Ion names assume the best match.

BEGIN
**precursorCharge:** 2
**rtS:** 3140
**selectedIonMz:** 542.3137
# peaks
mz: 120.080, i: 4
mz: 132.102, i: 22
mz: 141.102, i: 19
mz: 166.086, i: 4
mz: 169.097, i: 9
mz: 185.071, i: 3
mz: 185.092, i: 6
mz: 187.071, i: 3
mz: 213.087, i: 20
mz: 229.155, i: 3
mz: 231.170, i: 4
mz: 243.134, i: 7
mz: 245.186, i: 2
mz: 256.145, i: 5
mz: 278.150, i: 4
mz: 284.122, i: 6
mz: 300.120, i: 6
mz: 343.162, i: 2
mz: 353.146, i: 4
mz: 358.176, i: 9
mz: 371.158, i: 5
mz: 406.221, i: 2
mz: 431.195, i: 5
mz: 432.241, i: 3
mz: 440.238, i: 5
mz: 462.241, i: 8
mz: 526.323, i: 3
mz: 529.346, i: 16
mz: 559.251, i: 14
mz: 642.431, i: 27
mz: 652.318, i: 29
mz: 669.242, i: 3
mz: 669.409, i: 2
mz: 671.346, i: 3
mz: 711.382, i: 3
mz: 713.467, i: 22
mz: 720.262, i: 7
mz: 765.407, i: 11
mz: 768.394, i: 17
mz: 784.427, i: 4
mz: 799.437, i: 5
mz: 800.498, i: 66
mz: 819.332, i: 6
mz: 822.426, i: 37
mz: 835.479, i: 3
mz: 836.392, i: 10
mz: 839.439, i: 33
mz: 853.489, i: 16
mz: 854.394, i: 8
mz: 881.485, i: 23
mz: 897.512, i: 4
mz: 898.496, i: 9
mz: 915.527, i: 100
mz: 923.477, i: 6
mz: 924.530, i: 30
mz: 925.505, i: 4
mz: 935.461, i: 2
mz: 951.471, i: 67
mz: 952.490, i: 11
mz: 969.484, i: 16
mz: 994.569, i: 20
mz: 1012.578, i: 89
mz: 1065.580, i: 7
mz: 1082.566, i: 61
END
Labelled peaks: 132.102 = y1 +L | 245.186 = y2 +L | 529.346 = y4 +RQ | 642.431 = y5 +L | 713.467 = y6 +A | 800.498 = y7 +S | 915.527 = y8 +D | 1012.578 = y9 +P | 169.097 = b2 +AP | 284.122 = b3 +D | 371.158 = b4 +S | 711.382 = b7 +ALR | 839.439 = b8 +Q | 897.512 = y8-H2O | 898.496 = y8-NH3 | 994.569 = y9-H2O | 353.146 = b4-H2O | 141.102 = a2 | 343.162 = a4 | 185.092 = internal PD-CO | 213.087 = internal PD | 300.120 = internal PDS
Possible identities:
- APDSALRQLL 99%
Elemental formula: C47H82N14O15
Share of listed intensity explained: 51%
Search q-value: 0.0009
Source protein: Transcriptional-regulating factor 1 (TRERF1, Q96PN7)
Protein positions: 176-185
Protein's organism: Homo sapiens
Precursor neutral mass: 1082.613 Da

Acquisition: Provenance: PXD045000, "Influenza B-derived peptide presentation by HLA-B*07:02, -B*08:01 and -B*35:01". The sample derives from Homo sapiens. The sample: strain: C1R.B*07:02; material: B-lymphoblastoid cells; genotype: transfected with HLA-B*07:02; treatment: uninfected; extract: HLA class I peptides immunopurified with W6/32 antibody; fraction: pool 4. Keep in mind that nobody digested this sample with a protease before measuring it. Spectra were acquired on Q Exactive.